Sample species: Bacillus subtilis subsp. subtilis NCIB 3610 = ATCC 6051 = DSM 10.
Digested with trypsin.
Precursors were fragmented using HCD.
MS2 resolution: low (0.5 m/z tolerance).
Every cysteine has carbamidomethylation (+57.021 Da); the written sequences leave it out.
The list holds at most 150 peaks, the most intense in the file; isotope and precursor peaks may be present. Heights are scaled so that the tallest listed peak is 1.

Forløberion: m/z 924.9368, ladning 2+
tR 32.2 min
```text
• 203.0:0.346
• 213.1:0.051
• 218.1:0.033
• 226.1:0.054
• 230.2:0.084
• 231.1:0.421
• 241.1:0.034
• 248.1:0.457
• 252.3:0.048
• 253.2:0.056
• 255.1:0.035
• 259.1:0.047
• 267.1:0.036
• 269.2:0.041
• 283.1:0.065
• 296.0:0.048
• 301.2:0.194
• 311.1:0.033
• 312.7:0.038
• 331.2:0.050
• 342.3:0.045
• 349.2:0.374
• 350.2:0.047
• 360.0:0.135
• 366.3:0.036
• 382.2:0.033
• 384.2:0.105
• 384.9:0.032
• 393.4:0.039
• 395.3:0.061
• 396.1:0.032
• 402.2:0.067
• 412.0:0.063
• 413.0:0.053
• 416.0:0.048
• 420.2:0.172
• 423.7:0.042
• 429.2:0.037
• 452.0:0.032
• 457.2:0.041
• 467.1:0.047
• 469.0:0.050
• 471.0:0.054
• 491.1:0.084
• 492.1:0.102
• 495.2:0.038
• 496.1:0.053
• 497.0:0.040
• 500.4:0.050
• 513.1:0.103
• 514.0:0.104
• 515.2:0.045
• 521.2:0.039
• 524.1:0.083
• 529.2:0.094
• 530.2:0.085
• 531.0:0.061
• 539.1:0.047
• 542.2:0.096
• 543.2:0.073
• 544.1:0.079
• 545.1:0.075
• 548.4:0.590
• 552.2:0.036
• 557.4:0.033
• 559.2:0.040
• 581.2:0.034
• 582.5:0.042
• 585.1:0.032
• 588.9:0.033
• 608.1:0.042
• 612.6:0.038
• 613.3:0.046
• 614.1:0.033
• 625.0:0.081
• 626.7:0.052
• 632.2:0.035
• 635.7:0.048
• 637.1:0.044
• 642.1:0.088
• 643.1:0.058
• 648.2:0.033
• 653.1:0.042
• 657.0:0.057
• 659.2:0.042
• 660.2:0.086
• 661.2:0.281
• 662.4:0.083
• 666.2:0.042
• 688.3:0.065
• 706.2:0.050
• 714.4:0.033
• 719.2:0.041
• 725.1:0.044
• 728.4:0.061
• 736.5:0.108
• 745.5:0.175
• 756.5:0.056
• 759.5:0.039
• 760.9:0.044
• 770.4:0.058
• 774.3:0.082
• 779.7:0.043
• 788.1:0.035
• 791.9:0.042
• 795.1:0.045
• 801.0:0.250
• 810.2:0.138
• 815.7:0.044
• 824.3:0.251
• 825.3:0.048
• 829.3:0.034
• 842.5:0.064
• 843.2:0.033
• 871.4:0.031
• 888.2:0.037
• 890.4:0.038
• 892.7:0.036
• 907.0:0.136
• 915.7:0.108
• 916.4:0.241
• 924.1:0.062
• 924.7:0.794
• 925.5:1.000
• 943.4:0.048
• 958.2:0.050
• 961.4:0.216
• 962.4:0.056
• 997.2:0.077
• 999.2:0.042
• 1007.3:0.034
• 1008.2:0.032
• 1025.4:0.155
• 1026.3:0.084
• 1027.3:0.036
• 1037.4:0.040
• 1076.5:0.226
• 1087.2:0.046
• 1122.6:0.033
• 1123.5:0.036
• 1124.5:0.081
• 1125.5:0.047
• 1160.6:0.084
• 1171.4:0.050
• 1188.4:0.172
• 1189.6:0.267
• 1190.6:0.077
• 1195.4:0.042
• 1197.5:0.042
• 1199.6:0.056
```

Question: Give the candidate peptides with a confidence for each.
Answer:
1. TEENGELDHYIGAATTK - 0.99

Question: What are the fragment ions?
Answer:
248.1 y2+
349.2 y3+
420.2 y4+
491.1 y5+
548.4 y6+
661.2 y7+
824.3 y8+
961.4 y9+
1076.5 y10+
1189.6 y11+
688.3 y13++
231.1 b2+
360.0 b3+
660.2 b6+
888.2 b8+
1025.4 b9+
1188.4 b10+
331.2 y3-H2O+
402.2 y4-H2O+
213.1 b2-H2O+
457.2 b4-NH3+
513.1 b5-H2O+
514.0 b5-NH3+
642.1 b6-H2O+
1007.3 b9-H2O+
1171.4 b10-NH3+
203.0 a2+
632.2 a6+
350.2 y3+ isotope
515.2 b5-NH3+ isotope
825.3 y8+ isotope
962.4 y9+ isotope
1026.3 b9+ isotope
1190.6 y11+ isotope

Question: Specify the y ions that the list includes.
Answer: y2, y3, y4, y5, y6, y7, y8, y9, y10, y11 and y13.